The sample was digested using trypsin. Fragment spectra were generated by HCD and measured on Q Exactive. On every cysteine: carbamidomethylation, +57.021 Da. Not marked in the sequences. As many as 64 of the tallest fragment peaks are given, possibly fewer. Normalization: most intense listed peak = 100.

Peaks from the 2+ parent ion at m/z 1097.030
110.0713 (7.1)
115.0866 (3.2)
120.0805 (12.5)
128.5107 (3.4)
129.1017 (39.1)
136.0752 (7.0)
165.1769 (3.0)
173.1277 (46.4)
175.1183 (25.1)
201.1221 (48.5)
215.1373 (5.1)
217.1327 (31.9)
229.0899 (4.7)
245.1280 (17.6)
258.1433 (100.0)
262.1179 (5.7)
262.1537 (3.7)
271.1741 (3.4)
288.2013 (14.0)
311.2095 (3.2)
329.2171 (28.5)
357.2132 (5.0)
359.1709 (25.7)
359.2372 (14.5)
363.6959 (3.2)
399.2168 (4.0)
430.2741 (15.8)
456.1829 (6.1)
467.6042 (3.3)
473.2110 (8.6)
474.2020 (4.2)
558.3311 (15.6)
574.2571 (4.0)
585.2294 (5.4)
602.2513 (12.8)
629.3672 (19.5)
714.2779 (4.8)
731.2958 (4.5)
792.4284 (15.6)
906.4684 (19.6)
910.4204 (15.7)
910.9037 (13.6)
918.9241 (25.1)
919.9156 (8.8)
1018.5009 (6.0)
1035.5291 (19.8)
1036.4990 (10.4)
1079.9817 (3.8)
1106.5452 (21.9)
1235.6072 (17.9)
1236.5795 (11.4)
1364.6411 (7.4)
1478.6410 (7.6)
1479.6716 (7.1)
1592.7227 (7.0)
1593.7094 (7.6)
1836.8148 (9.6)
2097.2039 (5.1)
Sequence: SLGVPFNNEEAENYAQAAIR
Certainty: near certain, 99%
Theoretical neutral mass: 2192.0498 Da
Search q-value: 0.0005
Precursor neutral mass: 2192.045 Da
Stretches of unproven order: S1-L2, P5-F6
Peaks accounted for: 258.1433 is b3 | 201.1221 is b2 | 173.1277 is a2 | 217.1327 is internal PF-CO | 329.2171 is a4 | 359.1709 is internal PFN | 918.9241 is y16^2 | 175.1183 is y1 | 1106.5452 is y10 | 1035.5291 is y9 | 906.4684 is y8 | 629.3672 is y6 | 1235.6072 is y11 | 245.1280 is internal PF | 430.2741 is y4 | 910.4204 is y16-NH3^2 | 792.4284 is y7 | 558.3311 is y5 | 359.2372 is y3 | 288.2013 is y2 | 602.2513 is internal PFNNE | 120.0805 is imm. F | 1836.8148 is y16 | 473.2110 is internal PFNN | 1364.6411 is y12 | 136.0752 is imm. Y | 1592.7227 is y14 | 1018.5009 is y9-NH3 | 262.1179 is internal FN | 357.2132 is b4 | 229.0899 is internal NN | 731.2958 is internal PFNNEE | 271.1741 is y2-NH3